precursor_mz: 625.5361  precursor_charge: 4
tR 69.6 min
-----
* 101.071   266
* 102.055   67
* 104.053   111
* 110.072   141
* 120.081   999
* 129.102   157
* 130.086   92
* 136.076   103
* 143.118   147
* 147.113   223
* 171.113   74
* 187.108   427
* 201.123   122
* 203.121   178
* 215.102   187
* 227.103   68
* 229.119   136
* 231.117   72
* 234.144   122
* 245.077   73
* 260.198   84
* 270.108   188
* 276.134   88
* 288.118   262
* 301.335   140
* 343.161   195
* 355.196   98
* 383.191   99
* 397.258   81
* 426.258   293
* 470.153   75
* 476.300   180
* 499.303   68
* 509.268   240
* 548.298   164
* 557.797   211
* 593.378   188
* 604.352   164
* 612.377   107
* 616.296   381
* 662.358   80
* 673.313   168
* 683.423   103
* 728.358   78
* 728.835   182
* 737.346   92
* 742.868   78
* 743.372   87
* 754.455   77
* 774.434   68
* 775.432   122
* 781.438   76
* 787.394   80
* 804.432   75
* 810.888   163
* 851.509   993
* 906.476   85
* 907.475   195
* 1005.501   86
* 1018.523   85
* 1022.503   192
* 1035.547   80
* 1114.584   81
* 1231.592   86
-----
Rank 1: LDEATDSFFQNPEAFHRESMK (0.90)
Modified residues: none; Formula: C109H159N29O37S; Theoretical neutral mass: 2498.1172 Da; Error: -0.8 ppm; Backbone bonds with an ion: 8 of 20; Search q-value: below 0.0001; Source protein: DCN1-like protein 2 (Dcun1d2, Q8BZJ7)
Peak identities: 147.113 (y1), 787.394 (y6), 1005.501 (y8), 1231.592 (y10), 616.296 (y10(2+)), 673.313 (y11(2+)), 737.346 (y12(2+)), 810.888 (y13(2+)), 229.119 (b2), 129.102 (y1-H2O), 130.086 (y1-NH3), 728.358 (y12-H2O(2+)), 728.835 (y12-NH3(2+)), 201.123 (a2), 270.108 (int ATD-H2O), 288.118 (int ATD), 101.071 (imm Q), 102.055 (imm E), 104.053 (imm M), 110.072 (imm H), 120.081 (imm F)

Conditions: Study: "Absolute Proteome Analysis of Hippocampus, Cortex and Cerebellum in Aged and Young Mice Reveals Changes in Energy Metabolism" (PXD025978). The sample derives from Mus musculus. Conditions of this sample: strain: C57BL/10J; extract: SDS lysate, MED FASP LysC and trypsin digest. The protein sample was treated with trypsin for digestion. The fragmentation method was HCD, and the measurements were made on Q Exactive HF.